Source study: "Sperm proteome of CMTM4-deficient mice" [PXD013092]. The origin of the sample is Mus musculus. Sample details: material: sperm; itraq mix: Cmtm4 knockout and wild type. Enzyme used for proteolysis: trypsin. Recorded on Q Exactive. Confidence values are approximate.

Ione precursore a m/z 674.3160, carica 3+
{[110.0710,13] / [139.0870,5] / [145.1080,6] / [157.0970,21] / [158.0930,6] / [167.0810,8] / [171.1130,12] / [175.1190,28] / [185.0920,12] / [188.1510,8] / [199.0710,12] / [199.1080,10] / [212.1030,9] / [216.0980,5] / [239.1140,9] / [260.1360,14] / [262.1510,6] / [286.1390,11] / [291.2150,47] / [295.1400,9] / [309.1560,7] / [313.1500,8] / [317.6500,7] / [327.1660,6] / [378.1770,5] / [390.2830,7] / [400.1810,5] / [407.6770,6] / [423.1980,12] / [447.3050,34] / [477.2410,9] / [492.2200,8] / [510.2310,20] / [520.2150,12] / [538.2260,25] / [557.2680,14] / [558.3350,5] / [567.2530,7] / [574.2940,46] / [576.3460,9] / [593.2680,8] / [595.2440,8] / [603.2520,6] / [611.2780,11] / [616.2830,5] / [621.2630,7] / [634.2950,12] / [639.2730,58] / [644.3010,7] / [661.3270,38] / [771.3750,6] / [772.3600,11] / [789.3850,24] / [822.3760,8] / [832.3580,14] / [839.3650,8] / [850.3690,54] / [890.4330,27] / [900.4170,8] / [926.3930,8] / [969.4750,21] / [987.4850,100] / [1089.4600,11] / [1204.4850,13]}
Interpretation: [Acetyl]-SSPSHTPNPSPTQSPSQSR
Confidence: 99%
Modifications: acetylation on the N-terminus
Calculated mass: 2019.9246 Da
Backbone bonds with an ion: 11 of 18
Protein match: Alpha-N-acetylgalactosaminide alpha-2,6-sialyltransferase 2 (St6galnac2, C0J8I2)
Residues: 2-20
Measured neutral mass: 2019.926 Da
Order not shown by the fragments: S1-H5, P7-N8, P9-S10, S16-Q17
Peak labels: y9 at 987.49 | b6 at 639.27 | b8 at 850.37 | y5 at 574.29 | y6 at 661.33 | y1 at 175.12 | y8 at 890.43 | b5 at 538.23 | y7 at 789.39 | int. SP-CO at 157.10 | y9-H2O at 969.48 | a5 at 510.23 | b8-H2O at 832.36 | y5-NH3 at 557.27 | imm(H) at 110.07 | b2-H2O at 199.07 | int. PSHT at 423.20 | int. SP at 185.09 | int. TP-CO at 171.11 | b5-H2O at 520.22 | int. PSHTPN at 634.30 | y7-NH3 at 772.36 | a3 at 286.14 | a6 at 611.28 | int. TP at 199.11 | y4 at 477.24 | int. TPN-H2O at 295.14 | int. PN at 212.10 | int. HT at 239.11 | int. SP-H2O at 167.08 | a8 at 822.38 | int. TPN at 313.15 | b6-H2O at 621.26 | y6-NH3 at 644.30 | int. PNP at 309.16 | y7-H2O at 771.38 | int. PTQ at 327.17 | y1-NH3 at 158.09 | y2 at 262.15 | int. QSPS at 400.18 | int. QS at 216.10